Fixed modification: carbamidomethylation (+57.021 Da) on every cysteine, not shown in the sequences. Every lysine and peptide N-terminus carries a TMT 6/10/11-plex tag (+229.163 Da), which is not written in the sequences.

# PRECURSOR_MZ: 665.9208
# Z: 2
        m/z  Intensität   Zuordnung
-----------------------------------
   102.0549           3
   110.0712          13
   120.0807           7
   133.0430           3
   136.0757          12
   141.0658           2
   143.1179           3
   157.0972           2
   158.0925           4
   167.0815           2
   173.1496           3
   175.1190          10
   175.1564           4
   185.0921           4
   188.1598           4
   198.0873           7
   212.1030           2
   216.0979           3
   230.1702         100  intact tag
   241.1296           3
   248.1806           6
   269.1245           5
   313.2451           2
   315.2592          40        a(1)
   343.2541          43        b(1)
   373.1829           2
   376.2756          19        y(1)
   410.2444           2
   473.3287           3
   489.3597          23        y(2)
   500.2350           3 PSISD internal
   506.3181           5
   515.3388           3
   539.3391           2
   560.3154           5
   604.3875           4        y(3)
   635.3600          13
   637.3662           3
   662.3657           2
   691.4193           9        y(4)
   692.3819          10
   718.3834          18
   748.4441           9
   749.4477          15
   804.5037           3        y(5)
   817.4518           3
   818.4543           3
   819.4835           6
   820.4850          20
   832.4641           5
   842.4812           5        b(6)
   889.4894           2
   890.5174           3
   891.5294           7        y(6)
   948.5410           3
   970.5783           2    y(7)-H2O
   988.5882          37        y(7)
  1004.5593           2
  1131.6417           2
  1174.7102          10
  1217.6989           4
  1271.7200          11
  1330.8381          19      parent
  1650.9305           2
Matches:
1) IPSISDLK (99%)
Mods: only the fixed ones; Chemical formula: C55[13C]8H109N11[15N]2O17; Backbone bonds with an ion: 7 of 7; Protein: Elongation factor G, mitochondrial (GFM1, Q96RP9); Position in protein: 273-280; Species: Homo sapiens; Precursor neutral mass: 1329.827 Da; Order taken from the database: none

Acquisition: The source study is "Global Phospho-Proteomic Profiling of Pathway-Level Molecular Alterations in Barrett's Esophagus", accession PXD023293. The sample derives from Homo sapiens. The proteins were cleaved with trypsin. Instrument: Q Exactive HF-X. Fragment peaks have been charge-reduced to 1+ wherever their charge could be determined.